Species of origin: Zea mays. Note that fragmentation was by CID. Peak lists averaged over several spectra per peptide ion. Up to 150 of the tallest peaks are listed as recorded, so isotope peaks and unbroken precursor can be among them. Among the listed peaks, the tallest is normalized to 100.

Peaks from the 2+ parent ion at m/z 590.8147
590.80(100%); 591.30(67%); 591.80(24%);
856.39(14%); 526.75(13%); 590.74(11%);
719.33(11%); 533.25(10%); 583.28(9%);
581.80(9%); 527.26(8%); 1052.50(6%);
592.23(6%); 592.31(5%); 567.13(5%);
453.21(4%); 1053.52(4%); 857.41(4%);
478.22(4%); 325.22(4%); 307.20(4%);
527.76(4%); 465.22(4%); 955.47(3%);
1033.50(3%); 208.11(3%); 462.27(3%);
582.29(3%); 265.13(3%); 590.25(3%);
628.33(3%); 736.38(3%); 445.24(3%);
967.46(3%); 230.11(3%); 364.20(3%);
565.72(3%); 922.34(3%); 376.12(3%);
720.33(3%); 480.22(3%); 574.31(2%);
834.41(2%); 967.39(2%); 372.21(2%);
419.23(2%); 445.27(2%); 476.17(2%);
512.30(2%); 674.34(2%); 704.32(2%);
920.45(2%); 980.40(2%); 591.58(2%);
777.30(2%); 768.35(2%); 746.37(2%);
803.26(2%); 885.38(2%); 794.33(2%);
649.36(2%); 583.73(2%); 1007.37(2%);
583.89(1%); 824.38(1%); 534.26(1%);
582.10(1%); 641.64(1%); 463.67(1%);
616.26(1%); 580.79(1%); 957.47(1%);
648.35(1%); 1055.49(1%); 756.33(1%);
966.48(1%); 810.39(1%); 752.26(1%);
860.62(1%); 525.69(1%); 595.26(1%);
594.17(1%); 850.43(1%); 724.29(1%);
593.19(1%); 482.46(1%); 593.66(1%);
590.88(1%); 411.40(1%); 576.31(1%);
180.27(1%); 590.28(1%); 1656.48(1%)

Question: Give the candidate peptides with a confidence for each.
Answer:
1) KPVHWSPSSR (confidence 99%)

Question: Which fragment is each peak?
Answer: 307.20 (b3-H2O); 325.22 (b3); 445.24 (b4-NH3); 462.27 (b4); 478.22 (y8²⁺); 526.75 (y9²⁺); 527.26 (y9²⁺ iso1); 527.76 (y9²⁺ iso2); 533.25 (y5); 534.26 (y5 iso1); 581.80 (parent-H2O²⁺); 582.29 (parent-NH3²⁺); 590.80 (parent²⁺); 591.30 (parent²⁺ iso1); 591.80 (parent²⁺ iso2); 592.31 (parent²⁺ iso3); 648.35 (b5); 719.33 (y6); 720.33 (y6 iso1); 856.39 (y7); 955.47 (y8); 1052.50 (y9); 1053.52 (y9 iso1)

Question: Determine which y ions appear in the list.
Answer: y5, y6, y7, y8 and y9.

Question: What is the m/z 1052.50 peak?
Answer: m/z 1052.50 = y9; the last 9 residues (PVHWSPSSR), charge 1+.